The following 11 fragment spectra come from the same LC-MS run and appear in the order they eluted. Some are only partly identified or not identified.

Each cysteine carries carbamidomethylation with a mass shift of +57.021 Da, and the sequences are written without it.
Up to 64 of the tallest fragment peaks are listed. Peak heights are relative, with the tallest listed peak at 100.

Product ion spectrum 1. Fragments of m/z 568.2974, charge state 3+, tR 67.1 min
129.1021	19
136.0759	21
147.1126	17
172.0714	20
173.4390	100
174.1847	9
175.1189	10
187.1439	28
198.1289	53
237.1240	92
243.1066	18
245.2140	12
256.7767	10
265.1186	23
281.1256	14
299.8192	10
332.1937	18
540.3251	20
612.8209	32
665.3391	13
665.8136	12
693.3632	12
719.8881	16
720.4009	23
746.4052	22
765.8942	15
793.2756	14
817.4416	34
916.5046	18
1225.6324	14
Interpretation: TYTIGGGHVASVVEGQK, fairly confident
Calculated mass: 1701.8686 Da
Share of listed intensity explained: 46%
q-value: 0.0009
Residues whose order the peaks leave open: T1-Y2, T3-I4, G5-H8, S11-E14, G15-Q16
Interpreted peaks:
y1: 147.1126
y3: 332.1937
y7: 746.4052
y8: 817.4416
y9: 916.5046
y13++: 612.8209
y15++: 719.8881
b2: 265.1186
y1-H2O: 129.1021
a2: 237.1240
GGG internal: 172.0714
imm. Y: 136.0759

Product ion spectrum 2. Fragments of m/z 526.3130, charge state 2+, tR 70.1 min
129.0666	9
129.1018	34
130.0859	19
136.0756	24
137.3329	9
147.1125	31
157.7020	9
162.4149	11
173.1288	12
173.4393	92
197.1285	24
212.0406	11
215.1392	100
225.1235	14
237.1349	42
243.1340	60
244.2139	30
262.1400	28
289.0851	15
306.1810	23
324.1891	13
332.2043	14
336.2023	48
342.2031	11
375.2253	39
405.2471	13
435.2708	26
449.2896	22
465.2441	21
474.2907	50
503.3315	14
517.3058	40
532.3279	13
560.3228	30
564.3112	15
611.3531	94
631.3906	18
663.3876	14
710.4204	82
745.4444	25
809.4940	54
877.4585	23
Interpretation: ELVVHVLDK, confident
Calculated mass: 1050.6073 Da
Share of listed intensity explained: 70%
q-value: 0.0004
Residues whose order the peaks leave open: E1-L2
Interpreted peaks:
y1: 147.1125
y2: 262.1400
y3: 375.2253
y4: 474.2907
y5: 611.3531
y5++: 306.1810
y6: 710.4204
y7: 809.4940
y7++: 405.2471
b2: 243.1340
b3: 342.2031
y1-H2O: 129.1018
y1-NH3: 130.0859
b2-H2O: 225.1235
b3-H2O: 324.1891
b5-H2O: 560.3228
a2: 215.1392
precursor-H2O++: 517.3058
VH internal: 237.1349
VVH internal: 336.2023
VVHV internal: 435.2708
LVVH internal: 449.2896
HVLD internal: 465.2441

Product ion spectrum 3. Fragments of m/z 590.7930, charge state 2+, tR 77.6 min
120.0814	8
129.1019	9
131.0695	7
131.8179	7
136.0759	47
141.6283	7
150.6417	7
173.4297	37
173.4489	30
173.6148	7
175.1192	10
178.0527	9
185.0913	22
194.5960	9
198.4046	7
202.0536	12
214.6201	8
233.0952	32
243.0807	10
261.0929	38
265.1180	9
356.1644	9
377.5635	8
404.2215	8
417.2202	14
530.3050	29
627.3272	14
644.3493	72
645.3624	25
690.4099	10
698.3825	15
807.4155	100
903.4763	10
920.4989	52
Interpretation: EMLYNLQNR, confident
Calculated mass: 1179.5706 Da
Share of listed intensity explained: 63%
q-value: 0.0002
Residues whose order the peaks leave open: E1-M2, Q7-N8
Interpreted peaks:
y1: 175.1192
y3: 417.2202
y4: 530.3050
y5: 644.3493
y6: 807.4155
y7: 920.4989
b2: 261.0929
y5-NH3: 627.3272
y7-NH3: 903.4763
b2-H2O: 243.0807
b3-H2O: 356.1644
a2: 233.0952
imm. Y: 136.0759

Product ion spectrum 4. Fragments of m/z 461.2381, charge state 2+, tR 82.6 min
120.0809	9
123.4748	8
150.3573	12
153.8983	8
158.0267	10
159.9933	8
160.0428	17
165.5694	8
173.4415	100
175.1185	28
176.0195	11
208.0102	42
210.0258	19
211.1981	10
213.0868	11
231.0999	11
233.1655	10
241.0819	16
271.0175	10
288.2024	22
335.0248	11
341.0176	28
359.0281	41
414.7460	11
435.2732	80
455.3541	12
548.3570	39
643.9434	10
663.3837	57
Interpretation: EEDLFLR, leaning; else EEDIFIR, doubtful
Interpreted peaks for the first candidate:
y1: 175.1185
y2: 288.2024
y3: 435.2732
y4: 548.3570
y5: 663.3837
b2-H2O: 241.0819
a2: 231.0999
imm. F: 120.0809

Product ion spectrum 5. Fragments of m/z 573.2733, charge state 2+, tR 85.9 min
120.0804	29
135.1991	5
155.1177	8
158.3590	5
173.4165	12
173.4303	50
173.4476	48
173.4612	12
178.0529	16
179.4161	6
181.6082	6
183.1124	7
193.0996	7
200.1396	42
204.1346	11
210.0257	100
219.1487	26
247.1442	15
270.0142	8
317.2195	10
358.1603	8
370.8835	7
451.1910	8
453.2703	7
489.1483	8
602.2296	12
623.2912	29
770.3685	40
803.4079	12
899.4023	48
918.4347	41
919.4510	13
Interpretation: VFEFGYNNR, fairly confident
Calculated mass: 1144.5302 Da
Share of listed intensity explained: 28%
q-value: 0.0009
Residues whose order the peaks leave open: V1-F2, G5-R9
Interpreted peaks:
y5: 623.2912
y6: 770.3685
y7: 899.4023
b2: 247.1442
a2: 219.1487
imm. F: 120.0804

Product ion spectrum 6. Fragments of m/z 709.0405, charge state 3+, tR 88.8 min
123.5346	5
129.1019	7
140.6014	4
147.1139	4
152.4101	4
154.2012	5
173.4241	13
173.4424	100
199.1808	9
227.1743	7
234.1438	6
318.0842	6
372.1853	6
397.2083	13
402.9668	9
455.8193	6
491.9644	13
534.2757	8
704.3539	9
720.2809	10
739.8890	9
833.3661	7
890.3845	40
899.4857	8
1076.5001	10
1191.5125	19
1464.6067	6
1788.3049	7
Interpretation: KGADLSLVDSLGHNALHYSK, fairly confident
Calculated mass: 2124.0964 Da
Share of listed intensity explained: 20%
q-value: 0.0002
Residues whose order the peaks leave open: K1-D4, L5-D9, S10-N14
Interpreted peaks:
y1: 147.1139
y2: 234.1438
y3: 397.2083
y4: 534.2757
b4: 372.1853
b9: 899.4857
b14++: 704.3539
b15++: 739.8890
y1-H2O: 129.1019

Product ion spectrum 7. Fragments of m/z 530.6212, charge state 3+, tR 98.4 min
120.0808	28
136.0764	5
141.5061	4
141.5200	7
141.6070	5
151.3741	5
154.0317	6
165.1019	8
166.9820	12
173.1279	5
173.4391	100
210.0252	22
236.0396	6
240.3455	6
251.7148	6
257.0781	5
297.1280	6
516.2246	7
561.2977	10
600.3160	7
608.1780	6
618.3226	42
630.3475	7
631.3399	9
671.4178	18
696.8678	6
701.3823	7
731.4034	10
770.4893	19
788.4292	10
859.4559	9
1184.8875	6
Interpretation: KMWALATGLGSEGIR, fairly confident
Calculated mass: 1588.8395 Da
Share of listed intensity explained: 25%
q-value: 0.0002
Residues whose order the peaks leave open: K1-L5, S11-R15
Interpreted peaks:
y5: 561.2977
y6: 618.3226
y7: 731.4034
y8: 788.4292
b5: 630.3475
b6: 701.3823
b8: 859.4559
y6-H2O: 600.3160

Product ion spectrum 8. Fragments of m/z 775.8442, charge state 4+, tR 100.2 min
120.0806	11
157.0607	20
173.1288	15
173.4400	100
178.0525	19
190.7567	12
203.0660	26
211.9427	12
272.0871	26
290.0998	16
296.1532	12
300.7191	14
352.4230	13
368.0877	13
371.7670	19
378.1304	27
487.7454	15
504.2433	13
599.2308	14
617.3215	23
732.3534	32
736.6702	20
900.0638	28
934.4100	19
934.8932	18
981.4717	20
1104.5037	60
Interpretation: SDSLFDDLPDKTMNSESEDNKDIAEER, fairly confident
Calculated mass: 3099.3462 Da
Share of listed intensity explained: 51%
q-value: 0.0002
Residues whose order the peaks leave open: S1-D2, F5-L8, P9-K11, T12-D19, N20-K21, A24-R27
Interpreted peaks:
y4: 504.2433
y5: 617.3215
y6: 732.3534
y8++: 487.7454
y16++: 934.4100
y19++: 1104.5037
y19+++: 736.6702
y23+++: 900.0638
b2: 203.0660
b3: 290.0998
b3-H2O: 272.0871
FDD internal: 378.1304
imm. F: 120.0806

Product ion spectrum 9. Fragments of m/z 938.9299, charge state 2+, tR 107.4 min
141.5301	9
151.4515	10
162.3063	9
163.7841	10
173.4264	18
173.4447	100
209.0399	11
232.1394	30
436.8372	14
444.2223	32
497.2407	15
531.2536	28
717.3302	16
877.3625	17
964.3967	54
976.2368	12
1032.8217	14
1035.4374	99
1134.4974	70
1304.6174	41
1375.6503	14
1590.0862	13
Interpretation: IDEGSAGLVASCWSPDGR, confident
Calculated mass: 1875.8421 Da
Share of listed intensity explained: 63%
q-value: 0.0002
Residues whose order the peaks leave open: I1-S5, G7-L8, P15-D16, G17-R18
Interpreted peaks:
y2: 232.1394
y4: 444.2223
y5: 531.2536
y6: 717.3302
y7: 877.3625
y8: 964.3967
y9: 1035.4374
y10: 1134.4974
y12: 1304.6174
y13: 1375.6503

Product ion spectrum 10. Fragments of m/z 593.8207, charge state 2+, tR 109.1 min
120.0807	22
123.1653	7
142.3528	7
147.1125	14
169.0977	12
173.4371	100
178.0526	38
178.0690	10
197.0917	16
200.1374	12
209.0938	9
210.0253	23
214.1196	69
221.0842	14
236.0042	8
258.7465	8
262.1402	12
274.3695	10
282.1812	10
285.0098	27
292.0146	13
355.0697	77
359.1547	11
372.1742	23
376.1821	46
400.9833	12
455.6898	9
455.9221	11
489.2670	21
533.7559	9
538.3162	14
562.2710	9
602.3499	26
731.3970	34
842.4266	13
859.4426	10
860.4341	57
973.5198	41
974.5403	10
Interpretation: VNIEELINDK, confident
Calculated mass: 1185.6241 Da
Share of listed intensity explained: 44%
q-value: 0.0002
Residues whose order the peaks leave open: V1-N2
Interpreted peaks:
y1: 147.1125
y2: 262.1402
y3: 376.1821
y4: 489.2670
y5: 602.3499
y6: 731.3970
y7: 860.4341
y8: 973.5198
b2: 214.1196
y3-NH3: 359.1547
y7-H2O: 842.4266
b2-NH3: 197.0917
IEE internal: 372.1742

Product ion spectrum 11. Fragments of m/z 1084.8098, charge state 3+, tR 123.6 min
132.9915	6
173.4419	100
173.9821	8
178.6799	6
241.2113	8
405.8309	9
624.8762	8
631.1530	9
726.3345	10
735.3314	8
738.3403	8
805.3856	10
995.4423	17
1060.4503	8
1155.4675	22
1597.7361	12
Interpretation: TTYSNPADRDETFVNDGTICGPDMFCLR, tentative
Interpreted peaks:
y5: 726.3345
y8: 995.4423
y9: 1155.4675
b7: 735.3314
b14: 1597.7361

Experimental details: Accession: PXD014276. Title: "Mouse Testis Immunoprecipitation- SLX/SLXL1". The sample was obtained from Mus musculus. Sample details: material: testis lysate; treatment: SLX/SLXL1 antibody immunoprecipitation. The proteins had been digested by trypsin. Fragmented using HCD.